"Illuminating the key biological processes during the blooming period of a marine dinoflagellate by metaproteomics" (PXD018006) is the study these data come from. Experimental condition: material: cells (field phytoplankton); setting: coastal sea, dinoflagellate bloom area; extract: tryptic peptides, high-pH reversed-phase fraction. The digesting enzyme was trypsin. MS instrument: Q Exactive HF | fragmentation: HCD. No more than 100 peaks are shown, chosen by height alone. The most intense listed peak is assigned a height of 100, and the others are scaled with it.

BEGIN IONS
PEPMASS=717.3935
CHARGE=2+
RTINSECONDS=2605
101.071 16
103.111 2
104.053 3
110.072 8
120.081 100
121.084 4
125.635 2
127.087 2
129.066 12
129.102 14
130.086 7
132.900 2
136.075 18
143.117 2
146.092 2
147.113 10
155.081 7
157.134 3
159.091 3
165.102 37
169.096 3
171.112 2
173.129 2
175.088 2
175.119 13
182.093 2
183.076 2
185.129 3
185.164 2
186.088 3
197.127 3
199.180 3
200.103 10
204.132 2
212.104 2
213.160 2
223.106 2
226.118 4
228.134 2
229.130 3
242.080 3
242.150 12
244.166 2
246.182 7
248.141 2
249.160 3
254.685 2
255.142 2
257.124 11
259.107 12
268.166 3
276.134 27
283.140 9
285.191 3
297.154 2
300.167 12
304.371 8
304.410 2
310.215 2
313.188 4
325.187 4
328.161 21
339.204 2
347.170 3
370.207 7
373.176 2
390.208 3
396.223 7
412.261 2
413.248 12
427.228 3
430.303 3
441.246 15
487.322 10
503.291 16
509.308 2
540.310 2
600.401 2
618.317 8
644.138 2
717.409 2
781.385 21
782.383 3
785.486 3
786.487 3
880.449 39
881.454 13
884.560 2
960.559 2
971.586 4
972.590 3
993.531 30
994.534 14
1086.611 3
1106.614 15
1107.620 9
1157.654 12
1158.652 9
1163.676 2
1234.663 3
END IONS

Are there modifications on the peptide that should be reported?
None to report.

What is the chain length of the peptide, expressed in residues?
Number of residues: 14.

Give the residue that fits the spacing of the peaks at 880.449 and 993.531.
The match is leucine or isoleucine (L/I): gap 113.082, residue mass 113.084.

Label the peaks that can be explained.
y1 +R (175.119), y3 +TN (390.208), y4 +I (503.291), y5 +D (618.317), y6 +Y (781.385), y7 +V (880.449), y8 +I (993.531), y9 +L (1106.614), y11 +GA (1234.663), b2 +GA (129.066), b3 +A (200.103), b4 +G (257.124), b5 +A (328.161), b6 +L (441.246), y3-NH3 (373.176), b3-H2O (182.093), a2 (101.071), a4 (229.130), a5 (300.167), a6 (413.248), GAL internal (242.150), AGAL internal (313.188), imm. Y (136.075), y6 M+1 (782.383), y7 M+1 (881.454), y8 M+1 (994.534), y9 M+1 (1107.620)

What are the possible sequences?
GAAGALIVYDITNR, 0.99

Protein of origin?
Ras-related protein Rab-4 (PCOR1329_LOCUS3433, A0ABN9U3M4, Prorocentrum cordatum), residues 85 to 98.

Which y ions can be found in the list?
y1, y3, y4, y5, y6, y7, y8, y9 and y11.